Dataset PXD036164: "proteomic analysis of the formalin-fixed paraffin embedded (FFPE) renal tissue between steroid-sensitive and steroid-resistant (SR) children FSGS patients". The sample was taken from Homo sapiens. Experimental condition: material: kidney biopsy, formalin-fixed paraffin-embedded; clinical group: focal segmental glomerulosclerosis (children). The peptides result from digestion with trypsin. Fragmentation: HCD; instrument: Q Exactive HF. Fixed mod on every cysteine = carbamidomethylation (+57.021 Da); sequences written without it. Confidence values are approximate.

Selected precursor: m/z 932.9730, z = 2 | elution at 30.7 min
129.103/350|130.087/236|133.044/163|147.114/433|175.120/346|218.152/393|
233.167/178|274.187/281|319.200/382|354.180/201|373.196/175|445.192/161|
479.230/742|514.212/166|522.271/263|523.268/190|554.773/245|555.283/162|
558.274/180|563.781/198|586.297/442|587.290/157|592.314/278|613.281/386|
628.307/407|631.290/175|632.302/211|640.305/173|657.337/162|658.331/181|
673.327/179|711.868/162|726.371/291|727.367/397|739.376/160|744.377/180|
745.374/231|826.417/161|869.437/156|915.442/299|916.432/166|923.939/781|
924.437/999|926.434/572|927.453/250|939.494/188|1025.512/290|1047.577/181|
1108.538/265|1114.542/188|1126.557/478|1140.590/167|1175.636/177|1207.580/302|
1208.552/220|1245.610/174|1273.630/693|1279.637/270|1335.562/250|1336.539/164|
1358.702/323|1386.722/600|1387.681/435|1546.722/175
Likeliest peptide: (fo)-SQSVRPGADVTFICTAK
Probability correct: 0.90
Alternatives: none found
Intensity explained: 43%
Bond coverage: 9 of 16
Species: Homo sapiens
Fragment matches: {"y1-H2O": 129.103, "y1-NH3": 130.087, "imm(C(cam))": 133.044, "y1": 147.114, "y2": 218.152, "y3": 319.200, "y4": 479.230, "b11-H2O++": 554.773, "b11++": 563.781, "b5": 586.297, "y5": 592.314, "b12-H2O++": 628.307, "y6": 739.376, "b9": 926.434, "y8": 939.494, "b10": 1025.512, "b11-H2O": 1108.538, "b11": 1126.557, "b12": 1273.630, "y12": 1279.637, "b13": 1386.722, "b14": 1546.722}